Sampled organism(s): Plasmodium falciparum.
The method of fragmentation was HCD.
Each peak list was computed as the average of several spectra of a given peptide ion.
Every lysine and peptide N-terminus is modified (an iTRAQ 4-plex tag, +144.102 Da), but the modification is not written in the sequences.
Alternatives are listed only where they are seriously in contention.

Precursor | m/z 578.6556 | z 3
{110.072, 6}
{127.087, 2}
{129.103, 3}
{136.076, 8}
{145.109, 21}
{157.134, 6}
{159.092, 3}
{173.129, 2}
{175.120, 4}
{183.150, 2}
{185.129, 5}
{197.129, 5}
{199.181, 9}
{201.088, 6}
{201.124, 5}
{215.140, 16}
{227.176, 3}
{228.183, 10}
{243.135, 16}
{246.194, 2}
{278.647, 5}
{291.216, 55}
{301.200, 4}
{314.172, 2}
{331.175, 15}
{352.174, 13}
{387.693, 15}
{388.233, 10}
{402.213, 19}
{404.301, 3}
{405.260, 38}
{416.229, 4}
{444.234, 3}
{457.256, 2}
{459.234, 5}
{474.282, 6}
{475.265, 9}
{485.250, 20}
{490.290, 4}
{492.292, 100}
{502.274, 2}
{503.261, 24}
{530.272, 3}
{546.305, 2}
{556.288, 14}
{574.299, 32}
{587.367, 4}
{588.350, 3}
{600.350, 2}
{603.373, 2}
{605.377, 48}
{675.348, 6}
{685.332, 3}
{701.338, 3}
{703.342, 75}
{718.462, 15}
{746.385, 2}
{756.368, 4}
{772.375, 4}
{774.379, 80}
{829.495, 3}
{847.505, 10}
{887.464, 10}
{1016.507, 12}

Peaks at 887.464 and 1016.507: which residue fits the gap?
The distance between the peaks is 129.043, which fits the residue mass of glutamate (E), 129.043.

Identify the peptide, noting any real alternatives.
ADATAEAIEIISNK, confident, 99%

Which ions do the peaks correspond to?
492.292 y_3; 774.379 b_7; 703.342 b_6; 291.216 y_1; 605.377 y_4; 405.260 y_2; 574.299 b_5; 503.261 b_4; 145.109 tag ion; 485.250 b_4-H2O; 402.213 b_3; 243.135 internal-IE; 215.140 internal-IE-CO; 331.175 b_2; 718.462 y_5; 556.288 b_5-H2O; 1016.507 b_9; 388.233 y_2-NH3; 887.464 b_8; 847.505 y_6; 199.181 internal-II-CO; 475.265 y_3-NH3; 157.134 internal-AI-CO; 201.088 internal-AE; 474.282 y_3-H2O; 675.348 a_6; 185.129 internal-AI; 201.124 internal-IS; 756.368 b_7-H2O; 587.367 y_4-H2O; 829.495 y_6-H2O; 588.350 y_4-NH3; 227.176 internal-II; 685.332 b_6-H2O; 314.172 internal-EAI; 173.129 internal-IS-CO; 546.305 a_5; 746.385 a_7